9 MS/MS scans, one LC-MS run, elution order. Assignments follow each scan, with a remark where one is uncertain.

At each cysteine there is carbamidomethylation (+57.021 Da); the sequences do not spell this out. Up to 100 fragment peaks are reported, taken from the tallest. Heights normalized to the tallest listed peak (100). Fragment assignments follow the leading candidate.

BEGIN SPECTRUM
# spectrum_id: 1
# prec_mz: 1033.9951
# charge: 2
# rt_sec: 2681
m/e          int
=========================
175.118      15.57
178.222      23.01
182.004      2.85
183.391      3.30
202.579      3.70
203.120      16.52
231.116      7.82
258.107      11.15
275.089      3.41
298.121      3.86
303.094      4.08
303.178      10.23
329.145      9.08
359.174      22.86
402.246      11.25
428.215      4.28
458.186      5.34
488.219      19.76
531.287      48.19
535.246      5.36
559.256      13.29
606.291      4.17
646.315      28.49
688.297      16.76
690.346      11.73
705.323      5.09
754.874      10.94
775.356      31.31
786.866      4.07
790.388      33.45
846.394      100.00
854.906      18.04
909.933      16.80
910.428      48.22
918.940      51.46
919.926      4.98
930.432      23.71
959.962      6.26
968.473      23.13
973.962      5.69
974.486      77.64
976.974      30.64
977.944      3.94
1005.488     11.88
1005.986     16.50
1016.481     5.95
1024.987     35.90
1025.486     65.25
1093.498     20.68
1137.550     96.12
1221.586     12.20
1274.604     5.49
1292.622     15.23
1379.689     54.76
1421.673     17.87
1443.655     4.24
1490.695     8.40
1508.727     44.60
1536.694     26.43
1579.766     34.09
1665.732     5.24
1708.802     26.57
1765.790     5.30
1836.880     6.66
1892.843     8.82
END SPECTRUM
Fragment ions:
175.118  y1
303.178  y2
402.246  y3
531.287  y4
646.315  y5
775.356  y6
846.394  y7
974.486  y8
1137.550  y9
1379.689  y10
690.346  y10^2
1508.727  y11
754.874  y11^2
1579.766  y12
790.388  y12^2
1708.802  y13
854.906  y13^2
1836.880  y14
918.940  y14^2
968.473  y15^2
231.116  b2
359.174  b3
488.219  b4
559.256  b5
688.297  b6
930.432  b7
1093.498  b8
1221.586  b9
1292.622  b10
1421.673  b11
1536.694  b12
1665.732  b13
1892.843  b15
909.933  y14-H2O^2
910.428  y14-NH3^2
959.962  y15-NH3^2
1274.604  b10-H2O
203.120  a2
1024.987  precursor-H2O^2
1025.486  precursor-NH3^2
258.107  int QE
329.145  int QEA
428.215  int VQEA
458.186  int QEAE
535.246  int EK[+114.0429]Y
606.291  int AEK[+114.0429]Y
Shortlist:
1) MVQEAEK[+114.0429]YKAEDEVQR (confidence 0.99)
PTMs: a diglycine remnant of ubiquitin on K7; Bond coverage: 15 of 15; Source protein: Heat shock 70 kDa protein 1A (HSPA1A, P0DMV8); Measured neutral mass: 2065.976 Da

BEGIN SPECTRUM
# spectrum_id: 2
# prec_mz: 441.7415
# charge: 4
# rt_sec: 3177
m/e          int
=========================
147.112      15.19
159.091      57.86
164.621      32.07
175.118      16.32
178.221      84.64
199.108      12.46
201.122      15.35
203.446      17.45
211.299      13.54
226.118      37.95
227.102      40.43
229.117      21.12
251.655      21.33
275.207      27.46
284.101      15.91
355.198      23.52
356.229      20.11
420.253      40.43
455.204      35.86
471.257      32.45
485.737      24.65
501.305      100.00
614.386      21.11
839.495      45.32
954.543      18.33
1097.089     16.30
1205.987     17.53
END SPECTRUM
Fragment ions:
147.112  y1
275.207  y2
501.305  y4
614.386  y5
839.495  y7
420.253  y7^2
356.229  b2
471.257  b3
199.108  int PE-CO
201.122  int LD-CO
226.118  int PQ
227.102  int PE
229.117  int LD
355.198  int PEK
455.204  int PGWN
159.091  W immonium
Shortlist:
1) K[+114.0429]LDPGWNPQIPEKK (confidence 0.99)
PTMs: a diglycine remnant of ubiquitin on K1; Bond coverage: 7 of 13; Source protein: Acyl-CoA-binding domain-containing protein 6 (ACBD6, Q9BR61); Measured neutral mass: 1762.937 Da

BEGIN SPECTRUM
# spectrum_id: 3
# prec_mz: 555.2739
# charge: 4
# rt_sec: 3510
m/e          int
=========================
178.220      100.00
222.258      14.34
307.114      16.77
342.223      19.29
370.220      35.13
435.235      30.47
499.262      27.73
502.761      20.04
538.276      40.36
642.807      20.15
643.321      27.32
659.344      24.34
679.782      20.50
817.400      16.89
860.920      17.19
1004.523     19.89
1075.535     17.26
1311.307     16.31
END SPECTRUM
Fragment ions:
1004.523  y7
502.761  y7^2
1075.535  y8
538.276  y8^2
659.344  y10^2
370.220  b3
499.262  b4
643.321  b6
342.223  a3
Shortlist:
1) RNVESGEEELASK[+114.0429]LDHYK (confidence 0.85)
PTMs: a diglycine remnant of ubiquitin on K13; Bond coverage: 6 of 17; Source protein: Serine/threonine-protein phosphatase PGAM5, mitochondrial (PGAM5, Q96HS1); Measured neutral mass: 2217.066 Da

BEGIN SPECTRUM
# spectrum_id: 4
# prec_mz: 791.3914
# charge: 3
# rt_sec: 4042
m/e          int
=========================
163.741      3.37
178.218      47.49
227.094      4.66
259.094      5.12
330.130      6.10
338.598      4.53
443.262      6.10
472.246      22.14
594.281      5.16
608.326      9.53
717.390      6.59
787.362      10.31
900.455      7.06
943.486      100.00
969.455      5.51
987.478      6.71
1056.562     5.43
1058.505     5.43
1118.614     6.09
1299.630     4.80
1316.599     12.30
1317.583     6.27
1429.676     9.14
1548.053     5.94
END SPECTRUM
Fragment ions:
717.390  y6
943.486  y8
472.246  y8^2
1056.562  y9
443.262  b3
787.362  b7
900.455  b8
987.478  b9
1058.505  b10
594.281  b11^2
1316.599  b12
1429.676  b13
969.455  b9-H2O
259.094  int EE
330.130  int AEE
Shortlist:
1) TK[+114.0429]VGDGDLSAEEIPENEVSLR (confidence 0.90)
PTMs: a diglycine remnant of ubiquitin on K2; Bond coverage: 9 of 20; Source protein: Ribosomal RNA processing protein 1 homolog B (RRP1B, Q14684); Measured neutral mass: 2371.152 Da

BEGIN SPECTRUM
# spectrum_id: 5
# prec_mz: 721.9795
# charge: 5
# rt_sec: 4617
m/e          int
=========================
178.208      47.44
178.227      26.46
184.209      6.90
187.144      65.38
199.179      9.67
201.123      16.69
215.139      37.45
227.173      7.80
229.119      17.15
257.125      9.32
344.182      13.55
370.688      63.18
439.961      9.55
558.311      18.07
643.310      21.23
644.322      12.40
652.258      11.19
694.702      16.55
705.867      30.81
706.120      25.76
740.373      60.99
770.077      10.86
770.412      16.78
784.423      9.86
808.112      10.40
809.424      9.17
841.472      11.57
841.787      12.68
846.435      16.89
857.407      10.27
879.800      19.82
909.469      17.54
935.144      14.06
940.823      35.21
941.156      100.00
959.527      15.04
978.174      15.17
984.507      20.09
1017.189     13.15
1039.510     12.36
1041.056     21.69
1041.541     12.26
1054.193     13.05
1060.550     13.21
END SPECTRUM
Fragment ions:
643.310  y5
740.373  y6
370.688  y6^2
1039.510  y9
940.823  y24^3
215.139  b2
558.311  b5
187.144  a2
344.182  int TLE
941.156  y24^3 isotope
Shortlist:
1) TITLEVEPSDTIENVKAKIQDK[+114.0429]EGIPPDQQR (confidence 0.25)
2) TITLEVEPSDTIENVKAK[+114.0429]IQDKEGIPPDQQR (confidence 0.20)
3) TITLEVEPSDTIENVK[+114.0429]AKIQDKEGIPPDQQR (confidence 0.15)
The site of the modification is ambiguous.
Measured neutral mass: 3604.861 Da

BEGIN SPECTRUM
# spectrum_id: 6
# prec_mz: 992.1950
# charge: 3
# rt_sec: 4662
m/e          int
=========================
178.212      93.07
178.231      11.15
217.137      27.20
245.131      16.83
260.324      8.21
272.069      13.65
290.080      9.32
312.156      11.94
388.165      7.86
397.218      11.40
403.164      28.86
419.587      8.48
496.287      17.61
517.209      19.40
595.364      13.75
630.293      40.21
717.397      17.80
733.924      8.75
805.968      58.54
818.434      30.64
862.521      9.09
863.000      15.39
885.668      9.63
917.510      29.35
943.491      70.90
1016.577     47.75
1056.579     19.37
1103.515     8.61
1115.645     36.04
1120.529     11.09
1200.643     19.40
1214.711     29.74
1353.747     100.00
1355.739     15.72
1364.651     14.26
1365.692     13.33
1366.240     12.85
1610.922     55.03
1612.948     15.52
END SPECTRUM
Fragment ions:
717.397  y8
818.434  y9
917.510  y10
1016.577  y11
1115.645  y12
1214.711  y13
1610.922  y16
805.968  y16^2
862.521  y17^2
1200.643  y23^2
245.131  b2
1364.651  b13
217.137  a2
397.218  int PGK[+114.0429]
496.287  int PGK[+114.0429]V
Shortlist:
1) MLSSGVCTSTVQLPGK[+114.0429]VVVVTGANTGIGK (confidence 0.90)
PTMs: a diglycine remnant of ubiquitin on K16; Bond coverage: 10 of 28; Source protein: Retinol dehydrogenase 11 (RDH11, Q8TC12); Measured neutral mass: 2973.563 Da

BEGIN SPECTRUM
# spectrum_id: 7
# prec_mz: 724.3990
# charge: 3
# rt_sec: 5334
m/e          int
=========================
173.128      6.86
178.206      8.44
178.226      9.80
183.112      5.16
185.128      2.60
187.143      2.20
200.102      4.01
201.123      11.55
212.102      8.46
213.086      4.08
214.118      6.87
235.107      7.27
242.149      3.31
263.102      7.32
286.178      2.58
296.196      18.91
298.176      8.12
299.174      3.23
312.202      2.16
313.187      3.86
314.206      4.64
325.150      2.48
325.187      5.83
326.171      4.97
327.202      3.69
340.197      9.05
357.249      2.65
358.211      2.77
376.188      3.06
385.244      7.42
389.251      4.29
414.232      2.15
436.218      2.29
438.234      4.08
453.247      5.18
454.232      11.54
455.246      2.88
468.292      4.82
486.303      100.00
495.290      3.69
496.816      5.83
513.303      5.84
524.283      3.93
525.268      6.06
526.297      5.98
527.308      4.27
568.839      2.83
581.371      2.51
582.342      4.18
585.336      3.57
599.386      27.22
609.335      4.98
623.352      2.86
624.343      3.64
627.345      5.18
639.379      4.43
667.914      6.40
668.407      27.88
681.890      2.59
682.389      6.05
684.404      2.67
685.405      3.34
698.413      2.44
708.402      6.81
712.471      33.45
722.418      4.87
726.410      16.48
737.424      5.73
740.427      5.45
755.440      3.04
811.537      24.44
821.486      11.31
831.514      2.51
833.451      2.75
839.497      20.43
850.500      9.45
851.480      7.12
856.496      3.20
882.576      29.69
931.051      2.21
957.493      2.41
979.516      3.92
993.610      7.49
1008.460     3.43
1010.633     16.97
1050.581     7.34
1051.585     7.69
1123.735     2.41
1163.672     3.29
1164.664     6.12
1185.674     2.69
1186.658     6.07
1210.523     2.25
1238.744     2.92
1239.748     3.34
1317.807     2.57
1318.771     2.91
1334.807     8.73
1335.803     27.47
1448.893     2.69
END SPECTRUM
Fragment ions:
585.336  y5
684.404  y6
755.440  y7
856.496  y8
1185.674  y10
685.405  y12^2
263.102  b2
376.188  b3
737.424  y7-H2O
235.107  a2
Shortlist:
1) DFLAGGVAAAISK[+114.0429]TAVAPIER (confidence 0.90)
PTMs: a diglycine remnant of ubiquitin on K13; Bond coverage: 8 of 20; Source protein: ADP/ATP translocase 2 (SLC25A5, P05141); Measured neutral mass: 2170.175 Da

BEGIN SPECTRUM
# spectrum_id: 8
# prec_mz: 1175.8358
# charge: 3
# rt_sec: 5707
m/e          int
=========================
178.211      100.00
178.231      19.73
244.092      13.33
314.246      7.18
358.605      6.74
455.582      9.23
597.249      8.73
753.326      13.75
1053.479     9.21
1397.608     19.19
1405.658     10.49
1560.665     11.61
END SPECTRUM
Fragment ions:
597.249  y4
753.326  y6
1397.608  y11
1560.665  y12
244.092  b2
Shortlist:
1) NESCSENYTTDFIYQLYSEEGK[+114.0429]GVFDCR (confidence 0.60)
Measured neutral mass: 3524.486 Da

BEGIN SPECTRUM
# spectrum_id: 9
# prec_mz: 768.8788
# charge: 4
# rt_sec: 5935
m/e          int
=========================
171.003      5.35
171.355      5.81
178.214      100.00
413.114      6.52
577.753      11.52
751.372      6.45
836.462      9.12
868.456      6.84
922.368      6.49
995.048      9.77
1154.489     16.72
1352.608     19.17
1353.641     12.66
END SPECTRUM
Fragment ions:
1154.489  y9
577.753  y9^2
1352.608  y11
Shortlist:
1) NSLLDDLHSAILK[+114.0429]WPTPECEMVAYR (confidence 0.60)
Measured neutral mass: 3071.486 Da

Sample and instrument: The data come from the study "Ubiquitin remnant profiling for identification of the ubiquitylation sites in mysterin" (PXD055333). The biological material was derived from Homo sapiens. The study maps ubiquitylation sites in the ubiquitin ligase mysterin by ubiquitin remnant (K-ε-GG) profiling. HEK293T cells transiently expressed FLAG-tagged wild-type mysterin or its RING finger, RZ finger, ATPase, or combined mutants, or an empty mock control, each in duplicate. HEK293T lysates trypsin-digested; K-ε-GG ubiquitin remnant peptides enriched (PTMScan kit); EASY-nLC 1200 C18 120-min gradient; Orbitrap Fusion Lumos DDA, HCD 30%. Experimental condition: strain: HEK293T; material: cells; genotype: mysterin RING finger mutant (H4014N) overexpression; extract: K-ε-GG ubiquitin remnant peptide enrichment. Enzyme: trypsin. The spectra come from Orbitrap Fusion Lumos, and fragmentation was by HCD.